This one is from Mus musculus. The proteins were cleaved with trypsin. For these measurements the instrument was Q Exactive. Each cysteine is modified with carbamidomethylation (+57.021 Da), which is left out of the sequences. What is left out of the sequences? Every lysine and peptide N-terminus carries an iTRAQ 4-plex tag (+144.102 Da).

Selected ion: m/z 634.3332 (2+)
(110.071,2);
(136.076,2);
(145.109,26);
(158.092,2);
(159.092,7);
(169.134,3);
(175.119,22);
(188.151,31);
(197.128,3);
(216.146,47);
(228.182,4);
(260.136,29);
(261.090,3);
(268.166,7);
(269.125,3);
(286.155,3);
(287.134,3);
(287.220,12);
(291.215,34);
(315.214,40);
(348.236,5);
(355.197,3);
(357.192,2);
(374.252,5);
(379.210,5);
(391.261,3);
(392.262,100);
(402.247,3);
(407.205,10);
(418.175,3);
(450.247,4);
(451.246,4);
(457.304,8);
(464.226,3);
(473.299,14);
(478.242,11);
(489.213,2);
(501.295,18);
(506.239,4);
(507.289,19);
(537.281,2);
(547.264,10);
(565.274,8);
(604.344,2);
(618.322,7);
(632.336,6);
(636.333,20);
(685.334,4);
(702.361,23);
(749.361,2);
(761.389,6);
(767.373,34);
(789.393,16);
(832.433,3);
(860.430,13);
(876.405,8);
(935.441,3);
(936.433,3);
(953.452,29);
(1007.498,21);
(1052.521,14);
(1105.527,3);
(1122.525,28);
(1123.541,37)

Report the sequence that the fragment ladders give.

The precursor sits at m/z 634.3332 with charge 2+, so the neutral mass is 1266.652 Da.

The y-ion series, read from the C-terminus, with a start of 19.018 (water plus a proton):
y1 291.215: +272.197 = K(+144.10)
y2 392.262: +101.047 = T
y3 507.289: +115.027 = D
y4 636.333: +129.044 = E
y5 767.373: +131.040 = M
y6 953.452: +186.079 = W
y7 1052.521: +99.069 = V
Step from the final y ion to the whole peptide (MH+): 215.14 = A with the terminal +144.10

b series, N-terminal end first, starting from the mass of a proton (1.007):
b1 216.146: +215.139 = A with the terminal +144.10
b2 315.214: +99.068 = V
b3 501.295: +186.081 = W
b4 632.336: +131.041 = M
b6 876.405: +244.069 = a gap consistent with D + E, or M(+15.99) + P
How far from the last b ion to MH+ minus water? 373.24 = a gap consistent with K(+144.10) + T

The peptide AVWMEDTK is the match, with a theoretical mass of 1266.652 Da.

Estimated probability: 0.99
Fragment assignments: 145.109 = cleaved tag | 159.092 = immonium W | 188.151 = a1 | 216.146 = b1 | 261.090 = int. ME | 286.155 = int. VW | 287.220 = a2 | 291.215 = y1 | 315.214 = b2 | 374.252 = y2-H2O | 392.262 = y2 | 473.299 = a3 | 501.295 = b3 | 507.289 = y3 | 604.344 = a4 | 618.322 = y4-H2O | 632.336 = b4 | 636.333 = y4 | 749.361 = y5-H2O | 767.373 = y5 | 876.405 = b6 | 935.441 = y6-H2O | 936.433 = y6-NH3 | 953.452 = y6 | 1052.521 = y7